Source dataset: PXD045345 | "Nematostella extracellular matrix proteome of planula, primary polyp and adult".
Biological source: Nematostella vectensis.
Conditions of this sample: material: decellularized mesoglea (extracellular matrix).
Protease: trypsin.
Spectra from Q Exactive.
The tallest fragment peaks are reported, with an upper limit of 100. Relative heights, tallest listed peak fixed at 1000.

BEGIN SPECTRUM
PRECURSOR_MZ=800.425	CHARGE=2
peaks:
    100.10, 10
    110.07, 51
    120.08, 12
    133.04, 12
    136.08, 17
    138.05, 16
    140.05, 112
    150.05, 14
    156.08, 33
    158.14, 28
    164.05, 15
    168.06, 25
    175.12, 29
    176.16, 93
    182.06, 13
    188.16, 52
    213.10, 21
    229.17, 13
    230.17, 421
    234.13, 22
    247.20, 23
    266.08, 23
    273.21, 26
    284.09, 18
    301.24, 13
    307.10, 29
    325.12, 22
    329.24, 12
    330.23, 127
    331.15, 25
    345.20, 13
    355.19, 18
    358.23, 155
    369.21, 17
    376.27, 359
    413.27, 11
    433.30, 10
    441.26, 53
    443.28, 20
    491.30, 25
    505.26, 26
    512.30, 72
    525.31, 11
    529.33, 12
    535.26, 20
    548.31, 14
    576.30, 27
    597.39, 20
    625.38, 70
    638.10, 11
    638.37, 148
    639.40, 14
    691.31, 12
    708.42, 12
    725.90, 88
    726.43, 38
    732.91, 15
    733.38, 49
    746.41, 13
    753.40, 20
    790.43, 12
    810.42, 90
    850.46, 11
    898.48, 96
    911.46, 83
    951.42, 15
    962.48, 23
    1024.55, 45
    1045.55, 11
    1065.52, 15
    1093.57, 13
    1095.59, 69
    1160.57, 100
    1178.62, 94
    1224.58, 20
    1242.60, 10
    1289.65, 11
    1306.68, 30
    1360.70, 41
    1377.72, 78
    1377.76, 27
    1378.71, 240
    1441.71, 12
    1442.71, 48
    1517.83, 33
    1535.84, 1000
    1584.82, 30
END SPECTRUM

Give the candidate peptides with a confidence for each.
[+229.1629]-QM[+15.9949]ALTGDFDK[+229.1629] 99%

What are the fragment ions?
120.08 = Imm-F | 230.17 = intact tag | 330.23 = a1 | 358.23 = b1 | 376.27 = y1 | 441.26 = b2-CH4SO | 491.30 = y2 | 505.26 = b2 | 512.30 = b3-CH4SO | 576.30 = b3 | 625.38 = b4-CH4SO | 638.37 = y3 | 726.43 = b5-CH4SO | 753.40 = y4 | 790.43 = b5 | 810.42 = y5 | 898.48 = b7-CH4SO | 911.46 = y6 | 962.48 = b7 | 1024.55 = y7 | 1045.55 = b8-CH4SO | 1095.59 = y8 | 1160.57 = b9-CH4SO | 1178.62 = y9-CH4SO | 1224.58 = b9

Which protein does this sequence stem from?
Aspartate--tRNA ligase, cytoplasmic (NEMVEDRAFT_v1g205625, A7S265), residues 260 to 269.